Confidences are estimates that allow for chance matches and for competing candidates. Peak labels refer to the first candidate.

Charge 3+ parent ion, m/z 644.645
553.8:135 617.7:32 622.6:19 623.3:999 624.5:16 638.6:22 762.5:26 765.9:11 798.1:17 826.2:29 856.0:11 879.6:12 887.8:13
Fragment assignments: no assignments
Ranked matches: unknown
Observed mass: 1930.913 Da

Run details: The sample was prepared from Saccharomyces cerevisiae. Sample details: run type: fraction series; method: TMT 2-plex, multinotch SPS-MS3, Orbitrap Fusion; fraction: fraction 9. Fragments were measured at unit resolution, so match them within 0.5 m/z.